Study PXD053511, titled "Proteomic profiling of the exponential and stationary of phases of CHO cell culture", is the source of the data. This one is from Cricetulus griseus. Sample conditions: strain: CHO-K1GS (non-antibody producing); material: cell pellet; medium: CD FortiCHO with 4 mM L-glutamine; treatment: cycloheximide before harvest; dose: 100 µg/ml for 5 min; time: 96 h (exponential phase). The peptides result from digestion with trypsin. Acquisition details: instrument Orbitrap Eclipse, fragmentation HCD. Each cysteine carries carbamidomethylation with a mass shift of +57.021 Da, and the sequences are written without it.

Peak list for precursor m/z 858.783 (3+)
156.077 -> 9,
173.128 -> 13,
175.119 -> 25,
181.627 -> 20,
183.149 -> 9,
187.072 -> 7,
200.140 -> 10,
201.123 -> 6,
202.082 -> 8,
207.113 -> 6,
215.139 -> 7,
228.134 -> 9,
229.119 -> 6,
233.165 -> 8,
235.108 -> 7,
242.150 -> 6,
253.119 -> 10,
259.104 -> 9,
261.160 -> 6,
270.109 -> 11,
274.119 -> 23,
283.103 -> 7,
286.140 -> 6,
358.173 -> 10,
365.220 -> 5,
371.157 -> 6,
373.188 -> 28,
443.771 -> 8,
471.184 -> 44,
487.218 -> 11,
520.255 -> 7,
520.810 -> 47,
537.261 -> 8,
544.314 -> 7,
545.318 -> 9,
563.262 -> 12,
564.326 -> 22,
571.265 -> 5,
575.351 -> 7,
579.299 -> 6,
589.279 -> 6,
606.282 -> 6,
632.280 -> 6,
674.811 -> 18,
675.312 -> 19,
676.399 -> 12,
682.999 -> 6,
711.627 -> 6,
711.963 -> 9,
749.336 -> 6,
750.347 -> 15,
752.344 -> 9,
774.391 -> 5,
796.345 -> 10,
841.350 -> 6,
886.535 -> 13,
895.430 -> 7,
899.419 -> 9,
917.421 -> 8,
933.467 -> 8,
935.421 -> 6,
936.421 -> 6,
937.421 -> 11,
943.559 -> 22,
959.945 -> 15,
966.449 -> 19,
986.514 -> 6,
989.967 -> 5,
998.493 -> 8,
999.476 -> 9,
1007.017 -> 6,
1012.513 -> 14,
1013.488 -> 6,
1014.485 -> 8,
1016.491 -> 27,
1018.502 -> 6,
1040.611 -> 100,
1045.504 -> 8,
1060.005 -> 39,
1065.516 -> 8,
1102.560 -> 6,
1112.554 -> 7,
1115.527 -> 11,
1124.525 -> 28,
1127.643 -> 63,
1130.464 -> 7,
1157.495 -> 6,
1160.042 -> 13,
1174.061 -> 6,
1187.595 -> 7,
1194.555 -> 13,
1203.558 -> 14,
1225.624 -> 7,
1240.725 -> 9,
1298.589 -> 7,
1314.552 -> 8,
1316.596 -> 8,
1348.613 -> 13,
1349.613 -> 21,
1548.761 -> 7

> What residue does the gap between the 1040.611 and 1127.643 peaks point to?
The gap comes to 87.032. The residue that fits is serine (S), residue mass 87.032.

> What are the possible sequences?
NSGVEETSLVGSSSISPGPLTSLSLR
How sure: high
Close rivals: none found

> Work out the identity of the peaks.
y10: 1040.611
y11: 1127.643
y10++: 520.810
b10: 1016.491
y1: 175.119
y11++: 564.326
y9: 943.559
y8: 886.535
y6: 676.399
b5: 487.218
b4: 358.173
b9-H2O: 899.419
b3: 259.104
y12: 1240.725
y8++: 443.771
b2: 202.082
b14-H2O: 1316.596
b9: 917.421
y5: 575.351
GVE internal: 286.140
PGPL internal: 365.220

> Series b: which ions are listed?
b2, b3, b4, b5, b9 and b10.

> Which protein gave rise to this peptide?
PHD finger protein 3 (H671_1g2434, A0A061IJH9), residues 1571 to 1596 (not unique: other genes encoding it, 2).

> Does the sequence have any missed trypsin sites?
Zero missed sites.

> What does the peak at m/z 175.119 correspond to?
The identity of the m/z 175.119 peak is y1: the last residue (R), charge 1+.